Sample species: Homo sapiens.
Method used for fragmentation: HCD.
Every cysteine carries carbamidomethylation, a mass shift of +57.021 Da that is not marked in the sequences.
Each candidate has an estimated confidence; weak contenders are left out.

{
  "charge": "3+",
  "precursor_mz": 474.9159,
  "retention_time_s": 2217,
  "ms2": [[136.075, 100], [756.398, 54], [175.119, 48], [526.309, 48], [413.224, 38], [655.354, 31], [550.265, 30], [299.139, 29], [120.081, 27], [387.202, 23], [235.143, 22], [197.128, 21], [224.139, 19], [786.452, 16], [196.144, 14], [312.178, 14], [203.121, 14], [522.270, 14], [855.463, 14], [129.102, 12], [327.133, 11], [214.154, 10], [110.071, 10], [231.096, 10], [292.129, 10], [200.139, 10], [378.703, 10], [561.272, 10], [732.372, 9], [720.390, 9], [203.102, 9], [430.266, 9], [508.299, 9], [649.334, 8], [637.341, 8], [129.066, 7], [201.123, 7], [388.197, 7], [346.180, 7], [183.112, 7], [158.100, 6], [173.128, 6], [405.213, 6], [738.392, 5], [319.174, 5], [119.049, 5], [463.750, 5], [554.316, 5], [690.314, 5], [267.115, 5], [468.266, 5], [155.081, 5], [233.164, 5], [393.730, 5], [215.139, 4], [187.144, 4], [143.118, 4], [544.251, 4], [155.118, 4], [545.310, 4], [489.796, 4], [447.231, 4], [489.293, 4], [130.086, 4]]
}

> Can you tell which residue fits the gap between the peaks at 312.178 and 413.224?
Here the gap is 101.046, a match for threonine (T) with its residue mass of 101.048.

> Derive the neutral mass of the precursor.
1421.726 Da, which is the difference m/z − 1.00728 multiplied by 3.

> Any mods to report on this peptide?
No reportable modification.

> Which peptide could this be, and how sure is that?
QLYYVTELTHR, firm, 99%

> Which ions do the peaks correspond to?
m/z 175.119: y1
m/z 312.178: y2
m/z 413.224: y3
m/z 526.309: y4
m/z 655.354: y5
m/z 756.398: y6
m/z 378.703: y6(2+)
m/z 855.463: y7
m/z 405.213: b3
m/z 508.299: y4-H2O
m/z 637.341: y5-H2O
m/z 319.174: y5-H2O(2+)
m/z 738.392: y6-H2O
m/z 224.139: b2-H2O
m/z 387.202: b3-H2O
m/z 550.265: b4-H2O
m/z 649.334: b5-H2O
m/z 214.154: a2
m/z 173.128: int VT-CO
m/z 183.112: int VT-H2O
m/z 187.144: int LT-CO
m/z 197.128: int LT-H2O
m/z 201.123: int VT
m/z 203.102: int TE-CO
m/z 215.139: int LT
m/z 231.096: int TE
m/z 299.139: int YY-CO
m/z 327.133: int YY
m/z 110.071: immonium H
m/z 136.075: immonium Y

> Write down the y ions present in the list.
y1, y2, y3, y4, y5, y6 and y7.

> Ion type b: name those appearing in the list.
b3.

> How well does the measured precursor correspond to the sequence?
Error -3.1 ppm vs. calculated m/z 474.9174.

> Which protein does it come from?
Guanylate-binding protein 1 (GBP1, P32455), residues 141 to 151; it is shared, with other genes numbering 1.